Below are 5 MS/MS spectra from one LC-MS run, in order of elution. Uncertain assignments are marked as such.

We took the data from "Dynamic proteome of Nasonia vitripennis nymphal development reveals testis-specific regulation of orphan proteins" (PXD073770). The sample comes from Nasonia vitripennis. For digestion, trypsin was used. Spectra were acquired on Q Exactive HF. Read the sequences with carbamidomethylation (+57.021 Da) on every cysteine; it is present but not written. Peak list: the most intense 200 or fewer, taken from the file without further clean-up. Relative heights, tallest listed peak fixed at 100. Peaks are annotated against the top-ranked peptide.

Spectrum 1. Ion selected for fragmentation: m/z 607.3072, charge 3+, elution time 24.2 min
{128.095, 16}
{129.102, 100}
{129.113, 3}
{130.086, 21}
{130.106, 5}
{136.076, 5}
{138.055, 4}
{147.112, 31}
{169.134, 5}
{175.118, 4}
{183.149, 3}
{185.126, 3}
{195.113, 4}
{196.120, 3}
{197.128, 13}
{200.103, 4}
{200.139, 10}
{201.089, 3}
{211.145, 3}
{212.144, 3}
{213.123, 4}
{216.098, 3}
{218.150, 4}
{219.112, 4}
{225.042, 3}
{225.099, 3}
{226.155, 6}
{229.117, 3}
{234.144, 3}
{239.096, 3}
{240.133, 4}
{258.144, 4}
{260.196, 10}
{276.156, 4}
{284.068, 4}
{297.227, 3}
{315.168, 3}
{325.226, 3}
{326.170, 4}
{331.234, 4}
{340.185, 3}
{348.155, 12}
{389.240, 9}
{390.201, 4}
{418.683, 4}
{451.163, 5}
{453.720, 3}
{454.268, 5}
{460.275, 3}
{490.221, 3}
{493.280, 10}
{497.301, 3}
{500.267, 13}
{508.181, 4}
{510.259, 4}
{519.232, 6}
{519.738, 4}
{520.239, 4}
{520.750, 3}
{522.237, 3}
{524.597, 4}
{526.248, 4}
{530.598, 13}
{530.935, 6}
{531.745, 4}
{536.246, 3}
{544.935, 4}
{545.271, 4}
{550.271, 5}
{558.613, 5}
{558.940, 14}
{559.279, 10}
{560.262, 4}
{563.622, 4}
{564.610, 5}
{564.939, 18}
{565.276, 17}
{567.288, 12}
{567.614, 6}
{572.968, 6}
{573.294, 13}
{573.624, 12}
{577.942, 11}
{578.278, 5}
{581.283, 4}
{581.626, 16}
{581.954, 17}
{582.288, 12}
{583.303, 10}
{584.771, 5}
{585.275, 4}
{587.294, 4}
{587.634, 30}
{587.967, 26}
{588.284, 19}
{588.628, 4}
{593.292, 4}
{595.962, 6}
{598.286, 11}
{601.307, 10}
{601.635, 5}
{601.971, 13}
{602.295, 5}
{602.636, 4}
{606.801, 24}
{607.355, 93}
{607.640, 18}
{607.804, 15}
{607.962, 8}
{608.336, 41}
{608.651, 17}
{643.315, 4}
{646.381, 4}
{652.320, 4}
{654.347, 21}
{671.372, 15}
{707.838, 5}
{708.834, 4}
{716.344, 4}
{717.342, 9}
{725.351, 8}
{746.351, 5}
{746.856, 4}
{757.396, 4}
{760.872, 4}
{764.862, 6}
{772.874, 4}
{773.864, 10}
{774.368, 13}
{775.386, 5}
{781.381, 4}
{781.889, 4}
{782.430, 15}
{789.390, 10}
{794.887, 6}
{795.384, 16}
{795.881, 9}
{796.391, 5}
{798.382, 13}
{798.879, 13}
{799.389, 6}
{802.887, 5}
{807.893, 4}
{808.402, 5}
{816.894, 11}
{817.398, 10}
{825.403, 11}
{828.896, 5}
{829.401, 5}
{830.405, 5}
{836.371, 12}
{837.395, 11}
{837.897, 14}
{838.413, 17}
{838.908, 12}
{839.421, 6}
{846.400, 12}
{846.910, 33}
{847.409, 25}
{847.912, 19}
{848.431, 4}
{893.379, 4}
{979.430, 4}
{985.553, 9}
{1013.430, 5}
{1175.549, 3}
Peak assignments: 147.11 (y(1)); 276.16 (y(2)); 389.24 (y(3)); 646.38 (y(5)); 846.40 (y(14)++); 564.61 (y(14)+++); 226.16 (b(2)); 325.23 (b(3)); 454.27 (b(4)); 583.30 (b(5)); 654.35 (b(6)); 782.43 (b(7)); 716.34 (b(12)++); 772.87 (b(13)++); 837.40 (b(14)++); 129.10 (y(1)-H2O); 130.09 (y(1)-NH3); 258.14 (y(2)-H2O); 500.27 (y(4)-H2O); 837.90 (y(14)-NH3++); 643.32 (b(11)-NH3++); 707.84 (b(12)-NH3++); 828.90 (b(14)-NH3++); 297.23 (a(3)); 601.31 (p-H2O+++); 326.17 (int(PVE)); 526.25 (int(PVEEA)); 130.11 (y(1)-H2O M+1); 829.40 (b(14)-NH3++ M+1)
Candidate: KPVEEAKPLEKELEK plus an iron(III) ion in place of three protons (+52.911 Da), site not determined (confidence 90%)
From protein: Uncharacterized protein (A0A7M7IMA8)
Protein's organism: Nasonia vitripennis
Observed mass: 1818.900 Da

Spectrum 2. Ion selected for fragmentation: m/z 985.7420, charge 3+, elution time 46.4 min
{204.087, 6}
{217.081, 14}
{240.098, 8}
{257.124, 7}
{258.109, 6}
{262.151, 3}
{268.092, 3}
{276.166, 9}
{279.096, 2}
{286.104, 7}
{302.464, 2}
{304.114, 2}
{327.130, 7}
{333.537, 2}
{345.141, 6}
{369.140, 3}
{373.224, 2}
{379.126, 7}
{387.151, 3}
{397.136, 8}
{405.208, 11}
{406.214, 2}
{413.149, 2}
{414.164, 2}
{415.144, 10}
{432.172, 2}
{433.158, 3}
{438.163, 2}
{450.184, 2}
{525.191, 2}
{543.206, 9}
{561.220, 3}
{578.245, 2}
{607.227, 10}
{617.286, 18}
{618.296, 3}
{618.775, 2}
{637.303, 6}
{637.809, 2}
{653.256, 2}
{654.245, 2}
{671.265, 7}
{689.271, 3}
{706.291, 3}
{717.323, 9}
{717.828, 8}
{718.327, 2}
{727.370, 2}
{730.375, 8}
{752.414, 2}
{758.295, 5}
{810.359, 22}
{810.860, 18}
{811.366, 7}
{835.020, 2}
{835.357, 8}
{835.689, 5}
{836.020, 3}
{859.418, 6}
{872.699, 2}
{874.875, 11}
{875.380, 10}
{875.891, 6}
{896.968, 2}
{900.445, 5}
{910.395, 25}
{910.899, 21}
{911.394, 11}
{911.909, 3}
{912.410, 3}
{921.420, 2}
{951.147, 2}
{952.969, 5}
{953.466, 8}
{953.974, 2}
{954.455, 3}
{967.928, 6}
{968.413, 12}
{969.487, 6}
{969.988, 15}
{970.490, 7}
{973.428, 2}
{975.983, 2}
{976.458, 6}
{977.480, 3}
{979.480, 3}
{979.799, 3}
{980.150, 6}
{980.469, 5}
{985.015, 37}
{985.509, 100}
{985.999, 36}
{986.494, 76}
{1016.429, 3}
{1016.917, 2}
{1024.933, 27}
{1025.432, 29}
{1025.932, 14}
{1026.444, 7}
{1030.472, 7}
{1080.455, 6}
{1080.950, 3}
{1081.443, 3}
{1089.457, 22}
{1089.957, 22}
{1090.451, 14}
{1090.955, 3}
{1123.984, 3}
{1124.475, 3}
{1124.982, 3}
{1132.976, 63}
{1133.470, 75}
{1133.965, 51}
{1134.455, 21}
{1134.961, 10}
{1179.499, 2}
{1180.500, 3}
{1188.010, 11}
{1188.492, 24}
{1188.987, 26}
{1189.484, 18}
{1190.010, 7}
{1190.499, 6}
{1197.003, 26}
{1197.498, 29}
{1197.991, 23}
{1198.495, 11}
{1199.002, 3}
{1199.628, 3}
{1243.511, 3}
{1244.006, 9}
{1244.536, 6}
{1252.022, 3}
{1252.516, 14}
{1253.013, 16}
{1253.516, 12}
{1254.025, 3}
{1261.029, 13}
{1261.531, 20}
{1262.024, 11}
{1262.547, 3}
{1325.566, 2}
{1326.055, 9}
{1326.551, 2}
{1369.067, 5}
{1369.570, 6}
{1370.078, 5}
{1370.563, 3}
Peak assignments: 276.17 (y(2)); 405.21 (y(3)); 617.29 (y(5)); 730.38 (y(6)); 859.42 (y(7)); 637.30 (y(10)++); 717.32 (y(11)++); 810.36 (y(12)++); 874.88 (y(13)++); 910.40 (y(14)++); 967.93 (y(15)++); 1024.93 (y(16)++); 1089.46 (y(17)++); 1132.98 (y(18)++); 1197.00 (y(19)++); 1261.03 (y(20)++); 1325.57 (y(21)++); 1369.07 (y(22)++); 217.08 (b(2)); 304.11 (b(3)); 433.16 (b(4)); 561.22 (b(5)); 689.27 (b(6)); 1016.43 (y(16)-NH3++); 1080.46 (y(17)-H2O++); 1123.98 (y(18)-H2O++); 1188.01 (y(19)-H2O++); 1188.49 (y(19)-NH3++); 1252.02 (y(20)-H2O++); 1252.52 (y(20)-NH3++); 286.10 (b(3)-H2O); 415.14 (b(4)-H2O); 543.21 (b(5)-H2O); 671.27 (b(6)-H2O); 758.30 (b(7)-H2O); 240.10 (int(EQ-H2O)); 257.12 (int(QQ)); 258.11 (int(EQ)); 327.13 (int(SEQ-H2O)); 345.14 (int(SEQ)); 432.17 (int(SSEQ)); 406.21 (y(3) M+1); 618.30 (y(5) M+1); 637.81 (y(10)++ M+1); 717.83 (y(11)++ M+1); 718.33 (y(11)++ M+2); 810.86 (y(12)++ M+1); 811.37 (y(12)++ M+2); 875.38 (y(13)++ M+1); 910.90 (y(14)++ M+1); 911.39 (y(14)++ M+2); 1025.43 (y(16)++ M+1); 1025.93 (y(16)++ M+2); 1080.95 (y(17)-H2O++ M+1); 1081.44 (y(17)-H2O++ M+2); 1089.96 (y(17)++ M+1); 1090.45 (y(17)++ M+2); 1090.96 (y(17)++ M+3); 1124.48 (y(18)-H2O++ M+1); 1124.98 (y(18)-H2O++ M+2); 1133.47 (y(18)++ M+1); 1133.97 (y(18)++ M+2); 1188.99 (y(19)-NH3++ M+1); 1189.48 (y(19)-NH3++ M+2); 1197.50 (y(19)++ M+1); 1197.99 (y(19)++ M+2); 1198.50 (y(19)++ M+3); 1253.01 (y(20)-NH3++ M+1); 1253.52 (y(20)-NH3++ M+2); 1254.03 (y(20)-NH3++ M+3); 1261.53 (y(20)++ M+1); 1262.02 (y(20)++ M+2); 1369.57 (y(22)++ M+1); 1370.08 (y(22)++ M+2)
Candidate: ESSEQQSENDAEWCREEELPDETR with an M+2 precursor (confidence 99%)
Elemental formula: C117H177N35O53S
Matched intensity: 63%
Observed mass: 2954.204 Da (M+2 peak)

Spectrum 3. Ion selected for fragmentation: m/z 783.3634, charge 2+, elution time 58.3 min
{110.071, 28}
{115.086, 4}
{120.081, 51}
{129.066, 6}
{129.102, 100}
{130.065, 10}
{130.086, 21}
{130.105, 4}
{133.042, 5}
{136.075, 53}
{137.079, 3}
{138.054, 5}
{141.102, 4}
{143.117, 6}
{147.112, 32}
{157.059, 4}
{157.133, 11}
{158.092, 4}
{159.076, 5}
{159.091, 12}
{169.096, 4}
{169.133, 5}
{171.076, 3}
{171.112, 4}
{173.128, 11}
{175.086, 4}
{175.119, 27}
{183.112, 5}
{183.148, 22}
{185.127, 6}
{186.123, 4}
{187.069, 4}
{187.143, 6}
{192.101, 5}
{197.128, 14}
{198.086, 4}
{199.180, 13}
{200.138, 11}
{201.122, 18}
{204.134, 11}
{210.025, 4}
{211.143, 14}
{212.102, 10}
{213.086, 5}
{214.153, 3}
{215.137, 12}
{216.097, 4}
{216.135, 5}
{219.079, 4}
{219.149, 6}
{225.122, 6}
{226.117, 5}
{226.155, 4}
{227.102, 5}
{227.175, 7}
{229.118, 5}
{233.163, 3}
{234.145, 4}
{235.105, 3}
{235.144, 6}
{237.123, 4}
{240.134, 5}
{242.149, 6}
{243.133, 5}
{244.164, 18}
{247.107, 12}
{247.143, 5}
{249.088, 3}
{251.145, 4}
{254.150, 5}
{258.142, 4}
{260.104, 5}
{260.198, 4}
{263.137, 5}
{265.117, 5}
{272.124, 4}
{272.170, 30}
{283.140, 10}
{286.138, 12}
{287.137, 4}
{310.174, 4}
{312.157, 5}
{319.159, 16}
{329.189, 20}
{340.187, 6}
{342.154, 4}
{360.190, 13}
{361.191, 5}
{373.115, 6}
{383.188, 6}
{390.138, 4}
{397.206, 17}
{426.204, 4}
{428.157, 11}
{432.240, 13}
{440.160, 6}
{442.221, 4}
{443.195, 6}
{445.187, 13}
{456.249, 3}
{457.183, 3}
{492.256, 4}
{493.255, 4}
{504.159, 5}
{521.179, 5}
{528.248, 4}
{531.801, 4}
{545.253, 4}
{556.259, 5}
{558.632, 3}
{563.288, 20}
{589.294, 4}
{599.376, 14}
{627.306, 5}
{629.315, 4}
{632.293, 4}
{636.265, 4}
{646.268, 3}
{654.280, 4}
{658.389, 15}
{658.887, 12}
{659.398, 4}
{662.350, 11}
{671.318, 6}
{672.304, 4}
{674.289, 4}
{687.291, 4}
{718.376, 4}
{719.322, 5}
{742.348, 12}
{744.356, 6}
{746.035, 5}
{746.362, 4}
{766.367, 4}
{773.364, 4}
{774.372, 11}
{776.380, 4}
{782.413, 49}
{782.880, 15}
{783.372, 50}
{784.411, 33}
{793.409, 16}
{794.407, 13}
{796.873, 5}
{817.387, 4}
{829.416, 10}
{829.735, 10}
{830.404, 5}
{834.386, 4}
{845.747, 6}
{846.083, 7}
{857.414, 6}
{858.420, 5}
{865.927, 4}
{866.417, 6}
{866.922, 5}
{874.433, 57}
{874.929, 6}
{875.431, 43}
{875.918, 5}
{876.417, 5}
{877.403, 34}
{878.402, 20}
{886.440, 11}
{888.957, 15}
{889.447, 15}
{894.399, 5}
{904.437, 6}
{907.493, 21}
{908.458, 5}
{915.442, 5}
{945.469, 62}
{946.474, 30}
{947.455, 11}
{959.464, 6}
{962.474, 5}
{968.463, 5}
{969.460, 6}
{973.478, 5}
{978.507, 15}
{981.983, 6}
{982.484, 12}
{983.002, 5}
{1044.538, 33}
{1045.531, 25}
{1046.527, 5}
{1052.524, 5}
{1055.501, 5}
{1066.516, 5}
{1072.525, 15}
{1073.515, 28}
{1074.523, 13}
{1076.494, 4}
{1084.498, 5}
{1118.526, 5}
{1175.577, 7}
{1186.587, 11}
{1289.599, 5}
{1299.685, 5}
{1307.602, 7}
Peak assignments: 147.11 (y(1)); 204.13 (y(2)); 319.16 (y(3)); 432.24 (y(4)); 563.29 (y(5)); 662.35 (y(6)); 874.43 (y(8)); 945.47 (y(9)); 1044.54 (y(10)); 1175.58 (y(11)); 129.07 (b(2)); 390.14 (b(4)); 521.18 (b(5)); 129.10 (y(1)-H2O); 130.09 (y(1)-NH3); 186.12 (y(2)-H2O); 857.41 (y(8)-NH3); 212.10 (b(3)-CH4SO); 373.12 (b(4)-NH3); 457.18 (b(5)-CH4SO); 504.16 (b(5)-NH3); 286.14 (int(IDG)); 312.16 (int(PDV)); 443.20 (int(PDVM)); 130.11 (y(1)-H2O M+1); 858.42 (y(8)-NH3 M+1); 875.43 (y(8) M+1); 946.47 (y(9) M+1)
Candidate: AGM[Oxidation]NMVAPDVMIDGK with an M+1 precursor (confidence 80%); or AGMNM[Oxidation]VAPDVMIDGK with an M+1 precursor (confidence 20%)
From protein: SUMO-activating enzyme subunit (A0A7M7PYL7)
Protein's organism: Nasonia vitripennis
Observed mass: 1564.712 Da (M+1 peak)

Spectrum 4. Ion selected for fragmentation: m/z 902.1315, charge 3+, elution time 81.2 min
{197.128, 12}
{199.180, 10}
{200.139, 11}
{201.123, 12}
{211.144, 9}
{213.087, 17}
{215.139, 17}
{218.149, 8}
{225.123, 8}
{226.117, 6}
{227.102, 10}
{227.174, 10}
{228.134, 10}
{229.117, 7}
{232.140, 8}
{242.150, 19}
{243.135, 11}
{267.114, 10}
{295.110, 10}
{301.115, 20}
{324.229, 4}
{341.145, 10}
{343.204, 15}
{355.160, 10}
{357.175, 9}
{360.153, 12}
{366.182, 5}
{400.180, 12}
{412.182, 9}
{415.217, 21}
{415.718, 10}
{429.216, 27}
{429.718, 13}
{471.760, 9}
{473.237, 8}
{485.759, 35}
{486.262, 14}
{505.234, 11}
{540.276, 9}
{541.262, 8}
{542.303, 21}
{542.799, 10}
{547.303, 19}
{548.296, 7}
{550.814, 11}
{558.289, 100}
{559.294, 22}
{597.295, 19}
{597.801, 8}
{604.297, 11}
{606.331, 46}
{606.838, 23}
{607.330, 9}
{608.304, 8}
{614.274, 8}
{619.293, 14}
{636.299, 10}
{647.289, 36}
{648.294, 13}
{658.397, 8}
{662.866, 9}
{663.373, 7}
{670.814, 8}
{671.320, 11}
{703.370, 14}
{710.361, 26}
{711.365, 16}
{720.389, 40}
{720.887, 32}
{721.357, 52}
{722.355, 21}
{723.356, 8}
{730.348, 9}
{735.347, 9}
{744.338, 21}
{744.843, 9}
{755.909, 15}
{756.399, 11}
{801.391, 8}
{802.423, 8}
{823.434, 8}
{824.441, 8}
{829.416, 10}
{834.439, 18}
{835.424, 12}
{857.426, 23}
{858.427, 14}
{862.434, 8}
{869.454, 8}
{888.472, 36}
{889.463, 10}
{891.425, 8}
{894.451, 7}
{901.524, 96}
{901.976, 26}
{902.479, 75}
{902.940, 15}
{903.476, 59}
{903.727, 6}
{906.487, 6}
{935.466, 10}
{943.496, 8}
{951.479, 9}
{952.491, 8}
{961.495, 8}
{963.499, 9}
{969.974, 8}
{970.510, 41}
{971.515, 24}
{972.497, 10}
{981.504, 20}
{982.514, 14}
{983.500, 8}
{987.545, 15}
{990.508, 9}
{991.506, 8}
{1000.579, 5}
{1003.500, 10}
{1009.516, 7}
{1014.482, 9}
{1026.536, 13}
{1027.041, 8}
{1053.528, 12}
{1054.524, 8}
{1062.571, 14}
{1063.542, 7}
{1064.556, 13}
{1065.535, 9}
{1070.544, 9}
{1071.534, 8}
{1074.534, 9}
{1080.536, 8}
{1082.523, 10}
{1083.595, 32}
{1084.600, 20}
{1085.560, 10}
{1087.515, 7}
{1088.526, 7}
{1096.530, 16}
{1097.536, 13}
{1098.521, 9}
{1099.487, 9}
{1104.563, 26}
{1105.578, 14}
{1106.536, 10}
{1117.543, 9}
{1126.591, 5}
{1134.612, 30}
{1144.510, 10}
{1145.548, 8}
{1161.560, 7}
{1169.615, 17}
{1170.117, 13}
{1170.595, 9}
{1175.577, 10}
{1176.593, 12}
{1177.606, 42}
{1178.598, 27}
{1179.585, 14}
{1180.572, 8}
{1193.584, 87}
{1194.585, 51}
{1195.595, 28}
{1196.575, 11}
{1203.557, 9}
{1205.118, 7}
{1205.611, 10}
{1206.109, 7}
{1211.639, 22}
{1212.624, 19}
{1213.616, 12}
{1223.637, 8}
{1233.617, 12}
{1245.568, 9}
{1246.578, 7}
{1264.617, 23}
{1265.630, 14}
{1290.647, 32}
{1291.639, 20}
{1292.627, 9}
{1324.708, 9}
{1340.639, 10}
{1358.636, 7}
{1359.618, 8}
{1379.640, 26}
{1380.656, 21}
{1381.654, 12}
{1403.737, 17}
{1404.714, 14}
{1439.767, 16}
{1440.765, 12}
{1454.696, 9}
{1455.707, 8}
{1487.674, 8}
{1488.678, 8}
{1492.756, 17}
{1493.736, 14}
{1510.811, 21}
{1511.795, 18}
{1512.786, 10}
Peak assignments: 218.15 (y(2)); 558.29 (y(5)); 721.36 (y(6)); 834.44 (y(7)); 981.50 (y(8)); 1096.53 (y(9)); 1193.58 (y(10)); 597.30 (y(10)++); 1264.62 (y(11)); 1379.64 (y(12)); 1492.76 (y(13)); 1169.62 (y(21)++); 229.12 (b(2)); 366.18 (b(3)); 647.29 (b(6)); 744.34 (b(7)); 857.43 (b(8)); 429.22 (b(8)++); 970.51 (b(9)); 485.76 (b(9)++); 1083.60 (b(10)); 542.30 (b(10)++); 1211.64 (b(11)); 606.33 (b(11)++); 662.87 (b(12)++); 1439.77 (b(13)); 720.39 (b(13)++); 1510.81 (b(14)); 755.91 (b(14)++); 935.47 (b(17)++); 200.14 (y(2)-H2O); 540.28 (y(5)-H2O); 541.26 (y(5)-NH3); 963.50 (y(8)-H2O); 1175.58 (y(10)-H2O); 983.50 (b(18)-NH3++); 1064.56 (b(19)-H2O++); 1170.60 (b(21)-NH3++); 201.12 (a(2)); 619.29 (a(6)); 199.18 (int(LI-CO)); 211.14 (int(PL)); 213.09 (int(PD)); 227.17 (int(LI)); 242.15 (int(LQ)); 324.23 (int(PLI)); 341.15 (int(PNE)); 357.18 (int(QLD)); 360.15 (int(PDF)); 412.18 (int(PNEA)); 473.24 (int(PDFL)); 636.30 (int(PDFLY)); 429.72 (b(8)++ M+1); 486.26 (b(9)++ M+1); 559.29 (y(5) M+1); 597.80 (y(10)++ M+1); 606.84 (b(11)++ M+1); 648.29 (b(6) M+1); 663.37 (b(12)++ M+1); 720.89 (b(13)++ M+1); 722.36 (y(6) M+1); 723.36 (y(6) M+2); 858.43 (b(8) M+1); 971.52 (b(9) M+1); 982.51 (y(8) M+1); 1084.60 (b(10) M+1); 1097.54 (y(9) M+1); 1170.12 (y(21)++ M+1); 1194.59 (y(10) M+1); 1195.60 (y(10) M+2); 1265.63 (y(11) M+1); 1440.77 (b(13) M+1)
Candidate: DLHSGHPLILQLDAPDFLYPNEAK with an M+1 precursor (confidence 99%)
Elemental formula: C124H187N31O37
Matched intensity: 46%
From protein: DNA/RNA non-specific endonuclease/pyrophosphatase/phosphodiesterase domain-containing protein (A0A7M7G380)
Protein's organism: Nasonia vitripennis
Observed mass: 2703.373 Da (M+1 peak)

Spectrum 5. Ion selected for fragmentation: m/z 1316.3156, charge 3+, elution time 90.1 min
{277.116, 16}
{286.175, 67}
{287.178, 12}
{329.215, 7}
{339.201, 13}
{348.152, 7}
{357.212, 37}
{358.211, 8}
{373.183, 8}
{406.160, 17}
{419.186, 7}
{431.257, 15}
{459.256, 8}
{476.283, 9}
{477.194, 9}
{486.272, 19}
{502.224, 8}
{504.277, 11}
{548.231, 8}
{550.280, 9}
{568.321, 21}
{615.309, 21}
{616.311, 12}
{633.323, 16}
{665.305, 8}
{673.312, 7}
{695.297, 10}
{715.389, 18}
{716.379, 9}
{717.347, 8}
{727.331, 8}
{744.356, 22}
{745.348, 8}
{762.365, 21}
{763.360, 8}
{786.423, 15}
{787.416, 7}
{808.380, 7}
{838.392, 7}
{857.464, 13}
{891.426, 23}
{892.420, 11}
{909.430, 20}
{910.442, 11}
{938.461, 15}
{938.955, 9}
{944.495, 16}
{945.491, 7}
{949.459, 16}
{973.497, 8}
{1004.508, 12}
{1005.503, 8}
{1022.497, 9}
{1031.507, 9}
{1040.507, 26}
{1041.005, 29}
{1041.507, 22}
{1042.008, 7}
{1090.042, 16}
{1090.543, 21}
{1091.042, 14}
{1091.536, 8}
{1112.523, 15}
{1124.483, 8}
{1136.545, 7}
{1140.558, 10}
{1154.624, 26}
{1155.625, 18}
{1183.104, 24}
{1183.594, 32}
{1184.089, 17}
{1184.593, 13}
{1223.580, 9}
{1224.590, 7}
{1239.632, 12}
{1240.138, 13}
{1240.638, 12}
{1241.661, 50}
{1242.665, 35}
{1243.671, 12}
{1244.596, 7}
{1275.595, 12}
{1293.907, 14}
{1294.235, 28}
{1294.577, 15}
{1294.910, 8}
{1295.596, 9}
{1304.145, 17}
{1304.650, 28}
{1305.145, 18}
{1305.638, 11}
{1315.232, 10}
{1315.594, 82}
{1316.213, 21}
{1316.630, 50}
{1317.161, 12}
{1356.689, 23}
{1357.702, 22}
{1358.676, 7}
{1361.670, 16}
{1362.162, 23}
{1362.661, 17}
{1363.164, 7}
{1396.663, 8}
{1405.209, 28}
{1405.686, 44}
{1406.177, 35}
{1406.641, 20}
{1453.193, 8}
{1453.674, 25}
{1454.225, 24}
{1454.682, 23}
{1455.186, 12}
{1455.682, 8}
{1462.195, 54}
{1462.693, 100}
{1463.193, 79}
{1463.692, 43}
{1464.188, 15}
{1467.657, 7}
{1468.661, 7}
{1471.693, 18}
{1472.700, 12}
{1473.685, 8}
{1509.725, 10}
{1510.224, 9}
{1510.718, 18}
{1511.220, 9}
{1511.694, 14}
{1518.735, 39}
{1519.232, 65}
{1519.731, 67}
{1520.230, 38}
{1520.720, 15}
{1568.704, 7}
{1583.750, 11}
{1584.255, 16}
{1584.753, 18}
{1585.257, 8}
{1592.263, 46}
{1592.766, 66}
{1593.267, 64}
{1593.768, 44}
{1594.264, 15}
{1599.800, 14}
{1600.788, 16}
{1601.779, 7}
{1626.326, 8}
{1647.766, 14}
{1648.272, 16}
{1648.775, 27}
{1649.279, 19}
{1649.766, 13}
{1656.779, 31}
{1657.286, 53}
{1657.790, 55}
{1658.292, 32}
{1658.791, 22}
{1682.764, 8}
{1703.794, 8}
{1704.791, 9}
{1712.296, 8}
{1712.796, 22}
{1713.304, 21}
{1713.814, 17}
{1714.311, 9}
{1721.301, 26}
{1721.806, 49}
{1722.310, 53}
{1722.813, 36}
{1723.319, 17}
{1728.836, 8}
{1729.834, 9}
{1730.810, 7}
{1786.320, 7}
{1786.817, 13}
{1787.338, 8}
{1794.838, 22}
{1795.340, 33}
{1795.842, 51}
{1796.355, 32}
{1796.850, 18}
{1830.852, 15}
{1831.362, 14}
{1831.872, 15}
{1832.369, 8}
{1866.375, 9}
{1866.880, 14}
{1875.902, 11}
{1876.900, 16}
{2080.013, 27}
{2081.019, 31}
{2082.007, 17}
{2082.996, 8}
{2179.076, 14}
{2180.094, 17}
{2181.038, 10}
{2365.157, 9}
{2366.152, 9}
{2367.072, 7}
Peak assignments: 431.26 (y(4)); 568.32 (y(5)); 715.39 (y(6)); 786.42 (y(7)); 857.46 (y(8)); 944.50 (y(9)); 1154.62 (y(11)); 1241.66 (y(12)); 1356.69 (y(13)); 1471.69 (y(14)); 1599.80 (y(15)); 1728.84 (y(16)); 1875.90 (y(17)); 938.46 (y(17)++); 2080.01 (y(19)); 1040.51 (y(19)++); 2179.08 (y(20)); 1090.04 (y(20)++); 2365.16 (y(22)); 1183.10 (y(22)++); 1239.63 (y(23)++); 1304.15 (y(24)++); 1361.67 (y(25)++); 1405.21 (y(26)++); 1462.20 (y(27)++); 1518.74 (y(28)++); 1592.26 (y(29)++); 1656.78 (y(30)++); 1721.30 (y(31)++); 1794.84 (y(32)++); 286.18 (b(3)); 357.21 (b(4)); 504.28 (b(5)); 633.32 (b(6)); 762.37 (b(7)); 909.43 (b(8)); 1022.50 (b(9)); 1136.55 (b(10)); 1223.58 (b(11)); 1467.66 (b(13)); 1031.51 (y(19)-H2O++); 1396.66 (y(26)-NH3++); 1453.19 (y(27)-H2O++); 1453.67 (y(27)-NH3++); 1509.73 (y(28)-H2O++); 1583.75 (y(29)-NH3++); 1647.77 (y(30)-H2O++); 1712.30 (y(31)-H2O++); 1712.80 (y(31)-NH3++); 1786.32 (y(32)-NH3++); 339.20 (b(4)-H2O); 486.27 (b(5)-H2O); 615.31 (b(6)-H2O); 744.36 (b(7)-H2O); 891.43 (b(8)-H2O); 1004.51 (b(9)-H2O); 329.22 (a(4)); 476.28 (a(5)); 277.12 (int(FE)); 348.15 (int(AFE)); 406.16 (int(FEE)); 477.19 (int(AFEE)); 287.18 (b(3) M+1); 616.31 (b(6)-H2O M+1); 938.96 (y(17)++ M+1); 945.49 (y(9) M+1); 1005.50 (b(9)-H2O M+1); 1041.01 (y(19)++ M+1); 1041.51 (y(19)++ M+2); 1042.01 (y(19)++ M+3); 1090.54 (y(20)++ M+1); 1091.04 (y(20)++ M+2); 1091.54 (y(20)++ M+3); 1155.63 (y(11) M+1); 1224.59 (b(11) M+1); 1240.14 (y(23)++ M+1); 1240.64 (y(23)++ M+2); 1242.67 (y(12) M+1); 1243.67 (y(12) M+2); 1304.65 (y(24)++ M+1); 1305.15 (y(24)++ M+2); 1305.64 (y(24)++ M+3); 1357.70 (y(13) M+1); 1362.16 (y(25)++ M+1); 1362.66 (y(25)++ M+2); 1363.16 (y(25)++ M+3); 1462.69 (y(27)++ M+1); 1463.19 (y(27)++ M+2); 1463.69 (y(27)++ M+3); 1468.66 (b(13) M+1); 1472.70 (y(14) M+1); 1510.22 (y(28)-H2O++ M+1); 1510.72 (y(28)-H2O++ M+2); 1511.22 (y(28)-H2O++ M+3); 1519.23 (y(28)++ M+1); 1519.73 (y(28)++ M+2); 1520.23 (y(28)++ M+3); 1584.26 (y(29)-NH3++ M+1); 1584.75 (y(29)-NH3++ M+2); 1585.26 (y(29)-NH3++ M+3); 1592.77 (y(29)++ M+1); 1593.27 (y(29)++ M+2); 1593.77 (y(29)++ M+3); 1648.27 (y(30)-H2O++ M+1); 1648.78 (y(30)-H2O++ M+2); 1649.28 (y(30)-H2O++ M+3); 1657.29 (y(30)++ M+1); 1657.79 (y(30)++ M+2); 1658.29 (y(30)++ M+3); 1713.30 (y(31)-NH3++ M+1); 1713.81 (y(31)-NH3++ M+2); 1714.31 (y(31)-NH3++ M+3); 1721.81 (y(31)++ M+1); 1722.31 (y(31)++ M+2); 1722.81 (y(31)++ M+3); 1729.83 (y(16) M+1); 1786.82 (y(32)-NH3++ M+1); 1795.34 (y(32)++ M+1); 1795.84 (y(32)++ M+2); 1796.36 (y(32)++ M+3); 1876.90 (y(17) M+1); 2081.02 (y(19) M+1); 2082.01 (y(19) M+2); 2083.00 (y(19) M+3); 2180.09 (y(20) M+1); 2366.15 (y(22) M+1)
Candidate: TLAAFEEFLNSDEISVVGFFEKDDSPLSAAFHNVAK with an M+2 precursor (confidence 99%)
Elemental formula: C180H266N42O58
Matched intensity: 73%
From protein: Protein disulfide-isomerase (A0A7M7G183)
Protein's organism: Nasonia vitripennis
Observed mass: 3945.925 Da (M+2 peak)